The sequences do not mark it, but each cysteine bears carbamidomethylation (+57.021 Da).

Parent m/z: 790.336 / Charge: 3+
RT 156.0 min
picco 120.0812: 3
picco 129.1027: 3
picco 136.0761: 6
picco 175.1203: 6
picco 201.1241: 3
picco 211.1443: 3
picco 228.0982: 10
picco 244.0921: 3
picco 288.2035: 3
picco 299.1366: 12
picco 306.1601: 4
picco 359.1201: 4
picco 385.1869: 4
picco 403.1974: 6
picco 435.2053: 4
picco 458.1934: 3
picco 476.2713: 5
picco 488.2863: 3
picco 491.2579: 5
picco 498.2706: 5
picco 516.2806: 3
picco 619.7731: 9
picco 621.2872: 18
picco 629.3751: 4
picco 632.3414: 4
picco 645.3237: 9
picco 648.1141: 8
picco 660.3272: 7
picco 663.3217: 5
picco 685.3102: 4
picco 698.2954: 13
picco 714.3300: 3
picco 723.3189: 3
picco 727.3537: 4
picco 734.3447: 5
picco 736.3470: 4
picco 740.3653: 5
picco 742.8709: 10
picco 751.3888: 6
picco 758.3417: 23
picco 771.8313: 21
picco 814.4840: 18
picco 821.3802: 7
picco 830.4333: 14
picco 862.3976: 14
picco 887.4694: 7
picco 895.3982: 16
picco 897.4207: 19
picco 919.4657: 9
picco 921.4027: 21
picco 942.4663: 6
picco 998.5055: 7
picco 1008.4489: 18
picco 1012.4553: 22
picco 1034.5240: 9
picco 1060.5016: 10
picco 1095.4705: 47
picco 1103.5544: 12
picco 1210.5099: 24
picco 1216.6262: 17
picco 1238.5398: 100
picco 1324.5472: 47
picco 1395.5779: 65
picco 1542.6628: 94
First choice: (ac)-ANAADENVFANDSSYHWEMR (confident, 99%)
Chemical formula: C101H141N29O36S | Calculated monoisotopic mass: 2367.9815 Da | Share of listed intensity explained: 52% | From protein: Alpha-1,4 glucan phosphorylase (BN1205_094750, A0A125YFU7) | Neutral mass: 2367.986 Da
Peak annotations:
m/z 120.08: imm F
m/z 136.08: imm Y
m/z 175.12: y1
m/z 228.10: b2
m/z 244.09: internal EN
m/z 299.14: b3
m/z 306.16: y2
m/z 359.12: internal DEN
m/z 435.21: y3
m/z 458.19: internal DENV
m/z 621.29: y4
m/z 698.30: y11(2+)
m/z 758.34: y5
m/z 771.83: y12(2+)
m/z 821.38: y13(2+)
m/z 921.40: y6
m/z 1008.45: y7
m/z 1095.47: y8
m/z 1210.51: y9
m/z 1324.55: y10
m/z 1395.58: y11
m/z 1542.66: y12

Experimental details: The study covers Homo sapiens and Toxoplasma gondii RH. The sample: strain: RH AP2XII-1 mAID / AP2XI-2 mAID; material: infected human foreskin fibroblast cells; genotype: AP2XII-1 and AP2XI-2 conditional double knockdown (auxin-inducible degron); treatment: indole-3-acetic acid (AP2 depletion); time: 48 h; medium: DMEM with 10% fetal bovine serum. Enzyme: trypsin. The instrument used was Q Exactive HF.